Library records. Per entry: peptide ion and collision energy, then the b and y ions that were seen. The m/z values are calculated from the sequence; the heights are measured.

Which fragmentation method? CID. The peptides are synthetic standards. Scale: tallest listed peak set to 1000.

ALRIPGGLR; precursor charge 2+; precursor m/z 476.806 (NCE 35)
175.119  259 [y1] / 185.128  106 [b2] / 250.153  17 [y5^2] / 276.187  20 [b5^2] / 288.203  26 [y2]
333.208  54 [b7^2] / 341.230  369 [b3] / 345.224  28 [y3] / 384.746  121 [y7^2] / 389.750  75 [b8^2]
402.246  70 [y4] / 441.288  50 [y8^2] / 454.314  320 [b4] / 499.299  1000 [y5] / 551.366  18 [b5]
608.388  60 [b6] / 612.383  521 [y6] / 665.409  177 [b7] / 768.484  17 [y7] / 778.493  424 [b8]
881.568  1 [y8]

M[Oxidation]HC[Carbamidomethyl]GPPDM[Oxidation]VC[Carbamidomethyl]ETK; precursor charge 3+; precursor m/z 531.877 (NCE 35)
189.105  7 [y3^2] / 223.070  9 [b3^2] / 248.160  393 [y2] / 251.580  11 [b4^2] / 269.121  51 [y4^2]
285.102  140 [b2] / 300.107  306 [b5^2] / 318.655  92 [y5^2] / 348.633  239 [b6^2] / 377.203  197 [y3]
392.172  501 [y6^2] / 406.147  667 [b7^2] / 445.132  118 [b3] / 449.686  18 [y7^2] / 479.664  1000 [b8^2]
498.212  579 [y8^2] / 502.154  729 [b4] / 529.199  1 [b9^2] / 537.234  597 [y4] / 546.739  533 [y9^2]
575.249  146 [y10^2] / 599.206  302 [b5] / 609.214  223 [b10^2] / 636.302  951 [y5] / 655.265  293 [y11^2]
673.735  606 [b11^2] / 696.259  57 [b6] / 723.794  33 [y12^2] / 724.259  316 [b12^2] / 783.338  513 [y6]
811.286  285 [b7] / 898.365  314 [y7] / 958.322  69 [b8] / 995.417  445 [y8] / 1057.390  23 [b9]
1092.470  6 [y9]

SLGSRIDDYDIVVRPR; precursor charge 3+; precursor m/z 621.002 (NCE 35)
175.119  5 [y1] / 201.123  26 [b2] / 214.640  15 [y3^2] / 251.143  9 [b5^2] / 258.145  16 [b3]
264.174  46 [y4^2] / 272.172  78 [y2] / 313.708  47 [y5^2] / 345.177  70 [b4] / 365.198  12 [b7^2]
370.250  1000 [y6^2] / 428.273  115 [y3] / 501.278  208 [b5] / 509.296  953 [y8^2] / 527.341  221 [y4]
561.757  79 [b10^2] / 566.809  246 [y9^2] / 614.362  158 [b6] / 618.299  6 [b11^2] / 624.323  5 [y10^2]
626.410  53 [y5] / 667.833  26 [b12^2] / 717.367  31 [b13^2] / 729.389  167 [b7] / 739.494  86 [y6]
795.418  248 [b14^2] / 802.431  241 [y13^2] / 830.942  66 [y14^2] / 844.416  572 [b8] / 854.521  38 [y7]
887.484  24 [y15^2] / 1007.479  38 [b9] / 1017.584  10 [y8] / 1122.506  450 [b10] / 1132.611  7 [y9]
1235.590  35 [b11] / 1334.659  7 [b12]

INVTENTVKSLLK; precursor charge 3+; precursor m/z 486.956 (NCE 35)
147.113  5 [y1] / 187.144  1 [y3^2] / 228.134  390 [b2] / 260.197  7 [y2] / 294.708  6 [y5^2]
327.203  109 [b3] / 344.242  6 [y6^2] / 373.281  8 [y3] / 394.766  12 [y7^2] / 428.250  13 [b4]
451.787  57 [y8^2] / 460.313  21 [y4] / 516.308  314 [y9^2] / 543.793  5 [b10^2] / 566.832  677 [y10^2]
588.408  20 [y5] / 600.335  14 [b11^2] / 656.877  21 [b12^2] / 671.336  6 [b6] / 673.388  1000 [y12^2]
687.476  8 [y6] / 772.384  5 [b7] / 788.524  6 [y7] / 871.452  1 [b8] / 902.567  4 [y8]
999.547  1 [b9] / 1031.609  3 [y9] / 1086.579  3 [b10] / 1132.657  2 [y10] / 1199.663  4 [b11]

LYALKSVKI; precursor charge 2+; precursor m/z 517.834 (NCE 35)
260.197  32 [y2] / 277.155  103 [b2] / 287.700  17 [y5^2] / 295.189  81 [b5^2] / 344.242  10 [y6^2]
348.192  62 [b3] / 359.265  92 [y3] / 379.760  74 [y7^2] / 388.239  34 [b7^2] / 446.297  50 [y4]
452.287  626 [b8^2] / 461.276  1000 [b4] / 461.292  1000 [y8^2] / 574.392  34 [y5] / 589.371  12 [b5]
676.403  20 [b6] / 687.476  87 [y6] / 758.513  319 [y7] / 775.471  65 [b7] / 903.566  486 [b8]
921.577  42 [y8]

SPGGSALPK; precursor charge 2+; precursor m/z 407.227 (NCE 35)
147.113  16 [y1] / 185.092  239 [b2] / 242.114  61 [b3] / 244.166  264 [y2] / 258.163  4 [y5^2]
286.674  1 [y6^2] / 299.135  26 [b4] / 315.184  3 [y7^2] / 357.250  26 [y3] / 363.711  938 [y8^2]
386.167  19 [b5] / 428.287  31 [y4] / 457.204  16 [b6] / 515.319  51 [y5] / 570.288  158 [b7]
572.340  160 [y6] / 629.362  1000 [y7] / 667.341  17 [b8] / 726.414  30 [y8]

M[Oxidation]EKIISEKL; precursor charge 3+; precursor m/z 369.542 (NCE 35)
132.102  15 [y1] / 195.123  5 [y3^2] / 203.094  1 [b3^2] / 238.639  130 [y4^2] / 260.197  61 [y2]
277.085  15 [b2] / 316.178  177 [b5^2] / 351.723  40 [y6^2] / 359.694  35 [b6^2] / 389.239  74 [y3]
405.180  48 [b3] / 415.771  77 [y7^2] / 424.215  6 [b7^2] / 476.271  1000 [y4] / 480.292  92 [y8^2]
488.263  31 [b8^2] / 518.264  353 [b4] / 589.356  75 [y5] / 631.348  39 [b5] / 702.440  8 [y6]
718.380  1 [b6] / 830.535  1 [y7] / 847.423  5 [b7]

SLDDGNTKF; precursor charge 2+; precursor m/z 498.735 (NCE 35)
166.086  99 [y1] / 201.123  245 [b2] / 255.140  3 [y4^2] / 294.181  41 [y2] / 316.150  43 [b3]
341.164  2 [y6^2] / 395.229  28 [y3] / 398.677  104 [y7^2] / 431.177  48 [b4] / 455.219  41 [y8^2]
488.199  17 [b5] / 509.272  9 [y4] / 566.293  78 [y5] / 602.242  13 [b6] / 681.320  57 [y6]
703.289  38 [b7] / 796.347  1000 [y7] / 831.384  146 [b8] / 909.431  1 [y8]

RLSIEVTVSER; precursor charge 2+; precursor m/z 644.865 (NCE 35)
270.192  120 [b2] / 296.158  62 [y5^2] / 300.179  62 [b5^2] / 304.162  61 [y2] / 357.224  116 [b3]
391.194  170 [y3] / 400.237  87 [b7^2] / 410.214  44 [y7^2] / 449.771  57 [b8^2] / 470.309  172 [b4]
490.262  138 [y4] / 493.287  84 [b9^2] / 510.272  61 [y9^2] / 566.814  117 [y10^2] / 591.310  373 [y5]
599.351  957 [b5] / 690.378  572 [y6] / 698.420  310 [b6] / 799.467  271 [b7] / 819.421  204 [y7]
898.536  494 [b8] / 932.505  177 [y8] / 985.568  246 [b9] / 1019.537  350 [y9] / 1114.610  1000 [b10]
1132.621  526 [y10]

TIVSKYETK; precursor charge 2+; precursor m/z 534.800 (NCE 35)
215.139  249 [b2] / 248.160  263 [y2] / 265.171  3 [b5^2] / 314.207  57 [b3] / 334.684  11 [y5^2]
377.203  12 [y3] / 378.200  21 [y6^2] / 401.239  29 [b4] / 411.224  1 [b7^2] / 427.735  669 [y7^2]
461.748  2 [b8^2] / 484.277  75 [y8^2] / 529.334  1 [b5] / 540.266  71 [y4] / 668.361  93 [y5]
692.398  23 [b6] / 755.393  501 [y6] / 821.440  340 [b7] / 854.462  1000 [y7] / 922.488  34 [b8]
967.546  3 [y8]

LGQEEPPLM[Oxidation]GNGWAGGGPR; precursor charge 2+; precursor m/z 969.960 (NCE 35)
272.172  1 [y2] / 299.171  11 [b3] / 329.193  6 [y3] / 386.215  10 [y4] / 428.214  17 [b4]
436.212  1 [y9^2] / 443.236  59 [y5] / 464.723  1 [y10^2] / 514.273  48 [y6] / 538.241  1 [y11^2]
557.257  90 [b5] / 594.783  2 [y12^2] / 643.309  9 [y13^2] / 654.309  16 [b6] / 691.835  1000 [y14^2]
700.353  22 [y7] / 751.362  6 [b7] / 756.357  16 [y15^2] / 757.374  58 [y8] / 820.878  11 [y16^2]
864.446  61 [b8] / 871.417  19 [y9] / 884.907  19 [y17^2] / 913.418  17 [y18^2] / 928.438  203 [y10]
1011.482  121 [b9] / 1068.503  8 [b10] / 1075.474  94 [y11] / 1182.546  33 [b11] / 1188.558  13 [y12]
1239.567  12 [b12] / 1285.611  79 [y13] / 1382.663  738 [y14] / 1425.647  34 [b13] / 1496.684  43 [b14]
1511.706  55 [y15] / 1553.705  6 [b15] / 1610.727  11 [b16] / 1640.749  9 [y16] / 1667.748  9 [b17]
1764.801  2 [b18]